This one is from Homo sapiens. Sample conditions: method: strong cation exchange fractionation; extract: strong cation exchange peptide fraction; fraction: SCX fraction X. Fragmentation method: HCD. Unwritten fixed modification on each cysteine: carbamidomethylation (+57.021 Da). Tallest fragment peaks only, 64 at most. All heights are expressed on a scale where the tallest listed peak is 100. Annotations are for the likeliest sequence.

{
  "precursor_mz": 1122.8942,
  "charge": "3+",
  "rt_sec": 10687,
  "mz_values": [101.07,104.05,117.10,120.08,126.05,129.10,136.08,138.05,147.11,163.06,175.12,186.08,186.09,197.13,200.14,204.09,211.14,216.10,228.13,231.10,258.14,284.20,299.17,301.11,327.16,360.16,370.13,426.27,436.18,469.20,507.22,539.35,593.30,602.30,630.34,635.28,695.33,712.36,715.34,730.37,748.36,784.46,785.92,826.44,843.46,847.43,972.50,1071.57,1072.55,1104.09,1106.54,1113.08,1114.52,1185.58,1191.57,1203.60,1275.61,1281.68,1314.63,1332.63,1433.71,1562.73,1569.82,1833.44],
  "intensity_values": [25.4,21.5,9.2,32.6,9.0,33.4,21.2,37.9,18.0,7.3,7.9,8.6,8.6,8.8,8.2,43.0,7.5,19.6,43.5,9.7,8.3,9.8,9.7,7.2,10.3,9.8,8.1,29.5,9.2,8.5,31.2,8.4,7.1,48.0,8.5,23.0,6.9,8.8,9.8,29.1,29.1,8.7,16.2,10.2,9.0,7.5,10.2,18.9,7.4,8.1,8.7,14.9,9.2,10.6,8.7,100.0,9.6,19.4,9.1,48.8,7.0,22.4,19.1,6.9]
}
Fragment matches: y1 +K 147.11, y3 +CE 436.18, y4 +A 507.22, y5 +Q 635.28, y6 +L 748.36, y7 +V 847.43, y10 +GTT 1106.54, y11 +P 1203.60, y11++ 602.30, y12 +E 1332.63, y14 +MV 1562.73, b8 730.37, b9 +I 843.46, b10 +E 972.50, b11 +V 1071.57, y1-H2O 129.10, y2-H2O 258.14, y11-H2O 1185.58, y11-H2O++ 593.30, y12-H2O 1314.63, b4-H2O 327.16, b8-H2O 712.36, int(GQ) 186.09, int(NL-CO) 200.14, int(QS) 216.10, int(NL) 228.13, int(DGQ) 301.11, int(MVE) 360.16, Imm-Q 101.07, Imm-M 104.05, Imm-F 120.08
Peptide candidates:
- TATAASNLIEVFVDGQSVMVEPGTTVLQACEK at M+1 (90%)
Modifications: only the fixed ones
Bonds covered: 14 of 31
Protein's organism: Homo sapiens
Stretches of unproven order: T1-L8, F12-V18, M19-V20, G23-T25, C30-E31